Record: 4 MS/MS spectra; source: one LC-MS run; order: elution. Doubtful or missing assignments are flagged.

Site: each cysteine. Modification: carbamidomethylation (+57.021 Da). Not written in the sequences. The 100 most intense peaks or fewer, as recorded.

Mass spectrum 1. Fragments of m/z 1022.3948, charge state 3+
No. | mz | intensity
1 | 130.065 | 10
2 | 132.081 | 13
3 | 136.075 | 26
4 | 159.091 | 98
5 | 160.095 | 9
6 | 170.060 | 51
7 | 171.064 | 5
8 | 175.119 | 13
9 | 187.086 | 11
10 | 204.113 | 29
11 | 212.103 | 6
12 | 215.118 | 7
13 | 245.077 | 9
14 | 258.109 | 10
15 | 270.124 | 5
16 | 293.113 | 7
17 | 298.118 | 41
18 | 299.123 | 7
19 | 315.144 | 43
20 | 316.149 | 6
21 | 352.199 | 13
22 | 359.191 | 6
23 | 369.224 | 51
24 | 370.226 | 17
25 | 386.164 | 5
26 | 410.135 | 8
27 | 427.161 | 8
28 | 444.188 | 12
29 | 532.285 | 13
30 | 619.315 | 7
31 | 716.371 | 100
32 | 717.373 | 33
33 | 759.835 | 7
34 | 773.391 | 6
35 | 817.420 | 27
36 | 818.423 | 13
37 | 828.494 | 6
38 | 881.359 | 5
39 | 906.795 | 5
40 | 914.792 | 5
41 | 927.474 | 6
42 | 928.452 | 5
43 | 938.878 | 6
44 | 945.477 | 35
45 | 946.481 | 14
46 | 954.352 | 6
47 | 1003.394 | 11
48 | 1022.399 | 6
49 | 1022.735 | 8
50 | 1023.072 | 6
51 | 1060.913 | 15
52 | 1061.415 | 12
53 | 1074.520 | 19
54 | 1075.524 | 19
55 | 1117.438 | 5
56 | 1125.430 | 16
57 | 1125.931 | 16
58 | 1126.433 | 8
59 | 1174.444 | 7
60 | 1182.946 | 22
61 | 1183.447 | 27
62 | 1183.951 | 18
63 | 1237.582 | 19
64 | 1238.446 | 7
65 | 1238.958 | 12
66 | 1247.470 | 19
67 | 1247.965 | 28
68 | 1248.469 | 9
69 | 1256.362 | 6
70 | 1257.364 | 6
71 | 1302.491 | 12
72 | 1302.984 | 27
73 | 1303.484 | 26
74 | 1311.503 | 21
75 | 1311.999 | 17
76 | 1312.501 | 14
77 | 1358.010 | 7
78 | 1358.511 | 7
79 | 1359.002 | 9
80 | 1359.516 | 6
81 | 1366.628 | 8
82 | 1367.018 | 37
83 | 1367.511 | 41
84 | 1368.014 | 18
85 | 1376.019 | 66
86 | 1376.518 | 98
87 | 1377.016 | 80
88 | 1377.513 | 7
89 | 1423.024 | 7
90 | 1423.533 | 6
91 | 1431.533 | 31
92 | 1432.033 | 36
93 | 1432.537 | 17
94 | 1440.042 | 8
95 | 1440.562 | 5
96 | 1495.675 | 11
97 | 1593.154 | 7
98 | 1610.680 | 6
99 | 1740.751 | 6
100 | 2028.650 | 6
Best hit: WQEQEDEDEDEDEEYEQTPSYPPR, carrying a sodium ion in place of a proton (+21.982 Da) at an undetermined site
Confidence: 0.90
Runners-up: none in contention
Protein match: Cupin type-1 domain-containing protein (GLYMA_13G123500, A0A0R0GMV1)
Identified fragments:
175.119	y1
369.224	y3
532.285	y4
619.315	y5
716.371	y6
817.420	y7
945.477	y8
1074.520	y9
1237.582	y10
1366.628	y11
1495.675	y12
1610.680	y13
881.359	y14^2
938.878	y15^2
1003.394	y16^2
1060.913	y17^2
1125.430	y18^2
1182.946	y19^2
1247.470	y20^2
1311.503	y21^2
1376.019	y22^2
1440.042	y23^2
315.144	b2
444.188	b3
352.199	y3-NH3
927.474	y8-H2O
928.452	y8-NH3
1174.444	y19-NH3^2
1238.446	y20-H2O^2
1238.958	y20-NH3^2
1302.491	y21-H2O^2
1302.984	y21-NH3^2
1367.018	y22-H2O^2
1431.533	y23-NH3^2
298.118	b2-NH3
427.161	b3-NH3
1022.399	precursor^3
245.077	int. ED
258.109	int. QE
293.113	int. EY
386.164	int. QEQ
136.075	imm. Y
159.091	imm. W
160.095	imm. W+i
299.123	b2-NH3+i
316.149	b2+i
370.226	y3+i
717.373	y6+i
818.423	y7+i
946.481	y8+i
1022.735	precursor^3+i
1023.072	precursor^3+2i
1061.415	y17^2+i
1075.524	y9+i
1125.931	y18^2+i
1126.433	y18^2+2i
1183.447	y19^2+i
1183.951	y19^2+2i
1247.965	y20^2+i
1248.469	y20^2+2i
1303.484	y21-NH3^2+i
1311.999	y21^2+i
1312.501	y21^2+2i
1367.511	y22-H2O^2+i
1368.014	y22-H2O^2+2i
1376.518	y22^2+i
1377.016	y22^2+2i
1377.513	y22^2+3i
1432.033	y23-NH3^2+i
1432.537	y23-NH3^2+2i

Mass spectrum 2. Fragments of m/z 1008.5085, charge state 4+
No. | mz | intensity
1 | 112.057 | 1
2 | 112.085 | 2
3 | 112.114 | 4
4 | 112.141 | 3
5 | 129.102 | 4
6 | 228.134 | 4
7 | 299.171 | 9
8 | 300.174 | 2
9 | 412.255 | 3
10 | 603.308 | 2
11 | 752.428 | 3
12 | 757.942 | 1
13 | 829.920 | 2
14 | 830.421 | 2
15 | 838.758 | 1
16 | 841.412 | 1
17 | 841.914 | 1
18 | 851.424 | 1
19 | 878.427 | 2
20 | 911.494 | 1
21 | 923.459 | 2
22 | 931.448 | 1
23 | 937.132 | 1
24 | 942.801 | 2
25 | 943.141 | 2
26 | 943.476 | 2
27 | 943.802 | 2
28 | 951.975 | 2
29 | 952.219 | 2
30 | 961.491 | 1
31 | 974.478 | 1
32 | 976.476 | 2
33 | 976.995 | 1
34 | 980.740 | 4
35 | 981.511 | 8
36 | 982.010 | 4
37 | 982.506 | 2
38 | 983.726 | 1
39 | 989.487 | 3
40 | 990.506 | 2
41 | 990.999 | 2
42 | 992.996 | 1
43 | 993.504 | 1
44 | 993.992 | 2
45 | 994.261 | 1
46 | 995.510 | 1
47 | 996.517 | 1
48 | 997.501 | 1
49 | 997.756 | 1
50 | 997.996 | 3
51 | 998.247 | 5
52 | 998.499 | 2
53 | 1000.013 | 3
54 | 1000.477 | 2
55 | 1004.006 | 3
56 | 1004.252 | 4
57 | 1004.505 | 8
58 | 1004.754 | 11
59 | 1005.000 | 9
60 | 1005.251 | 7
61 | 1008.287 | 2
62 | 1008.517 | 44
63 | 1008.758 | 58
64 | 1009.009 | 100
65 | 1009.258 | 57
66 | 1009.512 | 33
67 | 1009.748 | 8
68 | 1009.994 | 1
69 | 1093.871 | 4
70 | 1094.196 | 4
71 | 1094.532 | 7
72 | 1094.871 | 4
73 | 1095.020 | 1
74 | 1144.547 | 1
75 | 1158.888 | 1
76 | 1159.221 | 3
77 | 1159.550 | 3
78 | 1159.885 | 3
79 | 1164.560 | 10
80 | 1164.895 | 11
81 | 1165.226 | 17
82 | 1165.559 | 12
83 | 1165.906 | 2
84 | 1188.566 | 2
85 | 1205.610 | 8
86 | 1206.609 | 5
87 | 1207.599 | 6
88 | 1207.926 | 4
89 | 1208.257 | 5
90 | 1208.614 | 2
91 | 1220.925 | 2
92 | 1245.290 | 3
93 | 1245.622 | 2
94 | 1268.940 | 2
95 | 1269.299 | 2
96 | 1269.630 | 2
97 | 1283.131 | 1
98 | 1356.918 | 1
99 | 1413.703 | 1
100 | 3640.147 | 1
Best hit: LNALKPDNRIESEGGLIETWNPNNKPFQCAGVALSR with a sodium ion in place of a proton (+21.982 Da) (unlocalised)
Confidence: 0.40
Runners-up: none in contention
Identified fragments:
961.491	y9
1205.610	y11
603.308	y11^2
829.920	y15^2
1095.020	y19^2
1093.871	y29^3
1164.560	y31^3
228.134	b2
299.171	b3
412.255	b4
752.428	b7
1413.703	b25^2
942.801	b25^3
878.427	y16-NH3^2
1004.006	precursor-H2O^4
1004.252	precursor-NH3^4
112.085	imm. R-NH3
300.174	b3+i
830.421	y15^2+i
943.141	b25^3+i
943.476	b25^3+2i
943.802	b25^3+3i
1004.505	precursor-NH3^4+i
1004.754	precursor-NH3^4+2i
1005.000	precursor-NH3^4+3i
1094.196	y29^3+i
1094.532	y29^3+2i
1094.871	y29^3+3i
1164.895	y31^3+i
1165.226	y31^3+2i
1165.559	y31^3+3i
1206.609	y11+i

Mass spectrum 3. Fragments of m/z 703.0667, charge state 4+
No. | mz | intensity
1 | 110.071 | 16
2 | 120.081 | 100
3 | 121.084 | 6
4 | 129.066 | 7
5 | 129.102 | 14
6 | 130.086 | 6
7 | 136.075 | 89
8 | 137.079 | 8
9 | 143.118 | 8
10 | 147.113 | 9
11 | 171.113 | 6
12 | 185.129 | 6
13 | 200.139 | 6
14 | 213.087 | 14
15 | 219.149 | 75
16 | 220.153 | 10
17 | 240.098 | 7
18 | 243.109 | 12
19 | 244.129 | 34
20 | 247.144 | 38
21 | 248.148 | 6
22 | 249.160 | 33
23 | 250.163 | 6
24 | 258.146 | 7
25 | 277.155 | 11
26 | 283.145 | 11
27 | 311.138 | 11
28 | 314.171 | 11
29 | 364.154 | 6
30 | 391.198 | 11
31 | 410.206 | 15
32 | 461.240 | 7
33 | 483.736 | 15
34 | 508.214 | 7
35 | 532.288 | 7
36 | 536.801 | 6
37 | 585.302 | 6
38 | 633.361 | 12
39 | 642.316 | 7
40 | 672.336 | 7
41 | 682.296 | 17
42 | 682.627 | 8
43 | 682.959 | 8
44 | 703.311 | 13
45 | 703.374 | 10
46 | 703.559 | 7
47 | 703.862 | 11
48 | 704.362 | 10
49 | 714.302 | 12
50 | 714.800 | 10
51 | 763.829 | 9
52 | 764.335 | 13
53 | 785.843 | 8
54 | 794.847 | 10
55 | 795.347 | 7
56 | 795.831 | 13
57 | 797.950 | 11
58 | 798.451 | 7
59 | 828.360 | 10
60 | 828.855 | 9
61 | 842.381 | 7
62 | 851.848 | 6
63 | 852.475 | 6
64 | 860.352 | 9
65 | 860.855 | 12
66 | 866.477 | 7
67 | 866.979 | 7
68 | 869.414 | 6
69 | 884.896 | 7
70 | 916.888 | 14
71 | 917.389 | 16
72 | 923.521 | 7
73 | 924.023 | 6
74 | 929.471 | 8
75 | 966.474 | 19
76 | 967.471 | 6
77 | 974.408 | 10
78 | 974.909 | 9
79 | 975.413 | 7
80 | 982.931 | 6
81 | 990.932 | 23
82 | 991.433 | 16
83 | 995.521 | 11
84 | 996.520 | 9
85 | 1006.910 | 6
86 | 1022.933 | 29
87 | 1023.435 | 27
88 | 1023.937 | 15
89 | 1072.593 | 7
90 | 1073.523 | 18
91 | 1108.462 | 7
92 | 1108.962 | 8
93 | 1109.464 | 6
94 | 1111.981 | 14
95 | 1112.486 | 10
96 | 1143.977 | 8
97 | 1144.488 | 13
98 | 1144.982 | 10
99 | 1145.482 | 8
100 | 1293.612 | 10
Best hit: VFYLAGNPDIEYPETM[Oxidation]QQQQQQK plus a calcium ion in place of two protons (+37.947 Da), site not determined
Confidence: 0.90
Runners-up: none in contention
Protein match: Glycinin G4 (GY4, P02858)
Identified fragments:
147.113	y1
714.302	y11^2
795.831	y12^2
860.352	y13^2
916.888	y14^2
974.408	y15^2
1022.933	y16^2
1108.462	y18^2
1143.977	y19^2
247.144	b2
410.206	b3
129.102	y1-H2O
130.086	y1-NH3
258.146	y2-NH3
642.316	y5-NH3
682.296	y11-CH4SO^2
763.829	y12-CH4SO^2
884.896	y14-CH4SO^2
990.932	y16-CH4SO^2
1111.981	y19-CH4SO^2
1073.523	b10-NH3
219.149	a2
129.066	int. AG
185.129	int. LA
213.087	int. PD
243.109	int. AGN
249.160	int. YL-CO
277.155	int. YL
283.145	int. FY-CO
311.138	int. FY
120.081	imm. F
136.075	imm. Y
121.084	imm. F+i
137.079	imm. Y+i
220.153	a2+i
248.148	b2+i
250.163	int. YL-CO+i
714.800	y11^2+i
764.335	y12-CH4SO^2+i
860.855	y13^2+i
917.389	y14^2+i
974.909	y15^2+i
975.413	y15^2+2i
991.433	y16-CH4SO^2+i
1023.435	y16^2+i
1023.937	y16^2+2i
1108.962	y18^2+i
1109.464	y18^2+2i
1112.486	y19-CH4SO^2+i
1144.488	y19^2+i
1144.982	y19^2+2i
1145.482	y19^2+3i

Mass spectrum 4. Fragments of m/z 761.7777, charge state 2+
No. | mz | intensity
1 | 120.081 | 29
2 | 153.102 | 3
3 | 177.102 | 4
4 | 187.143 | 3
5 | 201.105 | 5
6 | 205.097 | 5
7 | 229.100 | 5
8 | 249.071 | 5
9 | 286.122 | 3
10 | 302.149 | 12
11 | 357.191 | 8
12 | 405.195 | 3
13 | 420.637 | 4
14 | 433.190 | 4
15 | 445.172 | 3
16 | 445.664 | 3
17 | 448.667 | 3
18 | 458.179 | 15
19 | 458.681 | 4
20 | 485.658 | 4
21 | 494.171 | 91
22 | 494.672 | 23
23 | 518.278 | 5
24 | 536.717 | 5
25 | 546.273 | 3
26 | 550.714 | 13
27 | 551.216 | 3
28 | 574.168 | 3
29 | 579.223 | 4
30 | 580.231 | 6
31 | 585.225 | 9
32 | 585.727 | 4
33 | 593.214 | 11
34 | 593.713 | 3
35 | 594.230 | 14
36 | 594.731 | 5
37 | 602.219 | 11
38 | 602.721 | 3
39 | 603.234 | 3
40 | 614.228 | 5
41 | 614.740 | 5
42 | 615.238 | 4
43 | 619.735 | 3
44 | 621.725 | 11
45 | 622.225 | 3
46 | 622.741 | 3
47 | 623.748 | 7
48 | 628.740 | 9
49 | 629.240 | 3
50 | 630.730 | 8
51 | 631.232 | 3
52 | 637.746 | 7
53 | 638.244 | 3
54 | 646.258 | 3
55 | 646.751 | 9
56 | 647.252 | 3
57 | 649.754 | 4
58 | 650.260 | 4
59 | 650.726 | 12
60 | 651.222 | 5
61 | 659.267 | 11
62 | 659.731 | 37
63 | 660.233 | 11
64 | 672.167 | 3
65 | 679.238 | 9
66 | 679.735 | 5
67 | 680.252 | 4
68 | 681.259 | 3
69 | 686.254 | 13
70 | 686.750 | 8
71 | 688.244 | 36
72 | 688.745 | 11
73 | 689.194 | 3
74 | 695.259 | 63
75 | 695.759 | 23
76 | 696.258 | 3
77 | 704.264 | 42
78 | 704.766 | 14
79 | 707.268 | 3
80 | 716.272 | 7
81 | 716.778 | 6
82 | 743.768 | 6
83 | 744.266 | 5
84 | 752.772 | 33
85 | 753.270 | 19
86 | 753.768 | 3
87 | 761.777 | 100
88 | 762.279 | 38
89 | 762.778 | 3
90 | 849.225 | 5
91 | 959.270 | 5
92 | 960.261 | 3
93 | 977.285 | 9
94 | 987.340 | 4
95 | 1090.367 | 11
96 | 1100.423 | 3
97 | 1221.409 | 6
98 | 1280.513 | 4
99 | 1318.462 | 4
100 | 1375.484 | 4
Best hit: FGPMIQCDLSSDD with a calcium ion in place of two protons (+37.947 Da) (unlocalised)
Confidence: 0.75
Runners-up: none in contention
Identified fragments:
249.071	y2
689.194	y6
849.225	y7
977.285	y8
1090.367	y9
1221.409	y10
1318.462	y11
1375.484	y12
205.097	b2
302.149	b3
433.190	b4
546.273	b5
987.340	b8
1100.423	b9
959.270	y8-H2O
960.261	y8-NH3
177.102	a2
405.195	a4
518.278	a5
752.772	precursor-H2O^2
761.777	precursor^2
286.122	int. GPM
120.081	imm. F
753.270	precursor-H2O^2+i
753.768	precursor-H2O^2+2i
762.279	precursor^2+i
762.778	precursor^2+2i

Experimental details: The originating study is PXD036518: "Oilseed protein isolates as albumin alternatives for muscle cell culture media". Proteolytic enzyme: trypsin. Measured on Orbitrap Exploris 480 (HCD).